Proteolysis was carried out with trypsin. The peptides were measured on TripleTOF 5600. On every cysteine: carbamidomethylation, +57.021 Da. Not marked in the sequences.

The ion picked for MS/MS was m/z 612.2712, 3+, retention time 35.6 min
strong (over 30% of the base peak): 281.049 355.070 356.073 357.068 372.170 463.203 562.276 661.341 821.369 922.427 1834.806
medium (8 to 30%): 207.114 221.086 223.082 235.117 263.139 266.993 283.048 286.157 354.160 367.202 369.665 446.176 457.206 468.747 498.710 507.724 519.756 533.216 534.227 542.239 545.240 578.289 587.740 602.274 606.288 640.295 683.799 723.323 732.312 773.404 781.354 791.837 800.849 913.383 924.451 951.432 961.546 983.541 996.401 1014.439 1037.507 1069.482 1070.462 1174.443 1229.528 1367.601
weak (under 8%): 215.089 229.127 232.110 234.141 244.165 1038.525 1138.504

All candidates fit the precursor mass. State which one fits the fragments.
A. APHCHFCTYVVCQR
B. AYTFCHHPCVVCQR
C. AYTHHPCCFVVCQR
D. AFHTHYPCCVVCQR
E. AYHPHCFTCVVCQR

E
The matched b and y ions number 6 for A, 10 for B, 8 for C, 9 for D and 19 for E.

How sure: 99%
Matched peaks:
ion	m/z
a2	207.114
y3++	232.110
b4++	235.117
b3-H2O	354.160
b3	372.170
y3-NH3	446.176
y3	463.203
b8-H2O++	498.710
b8++	507.724
y4-NH3	545.240
y4	562.276
a5	578.289
b9++	587.740
b5	606.288
y5	661.341
y10++	683.799
y11-H2O++	723.323
y11++	732.312
y12-H2O++	791.837
y12++	800.849
y6	821.369
b7	913.383
y7	922.427
b8-H2O	996.401
b8	1014.439
y8	1069.482
b9	1174.443
y9	1229.528
p	1834.806